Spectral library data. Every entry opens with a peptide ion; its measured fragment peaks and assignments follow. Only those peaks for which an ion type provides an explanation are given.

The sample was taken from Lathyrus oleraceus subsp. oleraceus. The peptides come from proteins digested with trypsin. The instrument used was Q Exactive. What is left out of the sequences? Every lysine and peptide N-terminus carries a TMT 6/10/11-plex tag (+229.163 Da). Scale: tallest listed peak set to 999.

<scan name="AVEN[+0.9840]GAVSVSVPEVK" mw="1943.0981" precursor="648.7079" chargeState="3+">
<mz>159.113 169.097 187.108 199.108 227.102 230.170 256.129 273.212 274.139 301.207 326.171 372.280 376.275 400.275 475.344 501.322 529.318 586.376 604.387 642.376 644.345 673.372 683.357 701.367 701.439 744.409 754.393 772.403 800.505 843.477 871.472 887.540 930.507 940.493 958.506 1039.563 1057.574 1126.593 1144.605</mz>
<intensity>139 59 63 100 122 223 151 25 19 111 19 31 333 146 374 21 187 35 195 13 425 28 17 507 999 223 67 983 21 93 269 28 26 244 129 12 26 148 21</intensity>
<ann>"internal VS-CO" "internal VS-H2O" "internal VS" "internal PE-CO" "internal PE" "intact tag" "internal SVS-H2O" "a1" "internal SVS" "b1" "internal VPE" "a2" "y1" "b2" "y2" "a3" "b3" "y3-H2O" "y3" "y11-NH3++" "b4" "a5" "b5-H2O" "b5" "y4" "a6" "b6-H2O" "b6" "y5" "a7" "b7" "y6" "a8" "b8-H2O" "b8" "b9-H2O" "b9" "b10-H2O" "b10"</ann>
</scan>
Confidence in the match: 0.99

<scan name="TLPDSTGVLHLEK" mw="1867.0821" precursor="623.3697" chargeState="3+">
<mz>110.072 230.170 331.218 376.275 416.307 444.302 487.309 505.322 618.402 656.381 725.404 743.412 755.460 844.460 883.472 901.483 972.561 1000.550 1113.635</mz>
<intensity>917 999 239 530 74 499 72 547 614 419 66 147 468 97 151 602 203 304 163</intensity>
<ann>"H immonium" "intact tag" "b1" "y1" "a2" "b2" "y2-H2O" "y2" "y3" "b4" "b5-H2O" "b5" "y4" "b6" "b7-H2O" "b7" "a8" "b8" "b9"</ann>
</scan>
Confidence in the match: 0.99

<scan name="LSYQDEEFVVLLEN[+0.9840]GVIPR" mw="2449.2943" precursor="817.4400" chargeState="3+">
<mz>120.081 136.076 158.092 175.119 230.171 245.077 255.145 272.172 343.255 385.255 430.286 541.346 593.347 656.373 721.408 785.415 836.437 898.495 965.478 1066.526 1094.522 1241.586</mz>
<intensity>674 102 63 142 143 144 263 358 138 68 232 902 105 279 391 236 614 110 255 164 999 369</intensity>
<ann>"F immonium" "Y immonium" "y1-NH3" "y1" "intact tag" "internal DE" "y2-NH3" "y2" "b1" "y3" "b2" "y5" "b3" "y6" "b4" "y7" "b5" "y8" "b6" "a7" "b7" "b8"</ann>
</scan>
Confidence in the match: 0.99

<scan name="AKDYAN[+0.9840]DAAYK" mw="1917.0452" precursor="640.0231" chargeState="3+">
<mz>136.076 230.170 273.212 301.207 376.275 539.339 610.377 630.474 658.461 681.413 773.490 778.429 796.440 908.562 911.468 936.555 964.494 982.505 1007.596 1122.619 1145.570 1237.653 1308.682 1379.717</mz>
<intensity>93 804 76 89 299 277 158 92 64 261 999 37 147 65 57 120 48 35 68 399 66 888 243 96</intensity>
<ann>"Y immonium" "intact tag" "a1" "b1" "y1" "y2" "y3" "a2" "b2" "y4" "b3" "y5-H2O" "y5" "a4" "y6" "b4" "y7-H2O" "y7" "b5" "b6" "y8" "b7" "b8" "b9"</ann>
</scan>
Confidence in the match: 0.99